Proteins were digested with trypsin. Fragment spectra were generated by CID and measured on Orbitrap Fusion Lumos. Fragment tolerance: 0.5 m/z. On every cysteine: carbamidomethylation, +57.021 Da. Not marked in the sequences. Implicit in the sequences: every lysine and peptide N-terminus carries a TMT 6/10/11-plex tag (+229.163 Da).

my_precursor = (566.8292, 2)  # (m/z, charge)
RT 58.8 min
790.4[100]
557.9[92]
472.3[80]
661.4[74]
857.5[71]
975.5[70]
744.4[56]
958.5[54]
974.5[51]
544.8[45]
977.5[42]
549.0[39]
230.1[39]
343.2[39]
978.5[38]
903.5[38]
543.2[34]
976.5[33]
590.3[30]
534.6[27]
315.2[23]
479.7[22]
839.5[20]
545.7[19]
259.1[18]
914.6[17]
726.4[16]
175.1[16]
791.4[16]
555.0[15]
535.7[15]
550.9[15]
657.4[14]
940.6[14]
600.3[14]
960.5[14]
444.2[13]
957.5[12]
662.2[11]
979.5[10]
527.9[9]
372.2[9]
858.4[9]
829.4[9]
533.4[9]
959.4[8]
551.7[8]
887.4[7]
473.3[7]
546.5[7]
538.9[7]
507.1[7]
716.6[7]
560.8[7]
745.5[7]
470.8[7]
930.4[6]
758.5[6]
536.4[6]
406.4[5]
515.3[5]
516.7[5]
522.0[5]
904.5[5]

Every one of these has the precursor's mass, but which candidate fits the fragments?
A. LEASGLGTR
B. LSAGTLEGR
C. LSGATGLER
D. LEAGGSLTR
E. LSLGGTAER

D, LEAGGSLTR.

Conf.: 99%
Peak annotations: [(175.1, "y1"), (590.3, "y6"), (661.4, "y7"), (790.4, "y8"), (343.2, "b1"), (472.3, "b2"), (543.2, "b3"), (600.3, "b4"), (657.4, "b5"), (744.4, "b6"), (857.5, "b7"), (958.5, "b8"), (259.1, "y2-NH3"), (372.2, "y3-NH3"), (726.4, "b6-H2O"), (839.5, "b7-H2O"), (940.6, "b8-H2O"), (315.2, "a1"), (444.2, "a2"), (930.4, "a8"), (557.9, "prec-H2O²⁺"), (473.3, "b2 13C"), (662.2, "y7 13C"), (745.5, "b6 13C"), (791.4, "y8 13C"), (858.4, "b7 13C"), (959.4, "b8 13C")]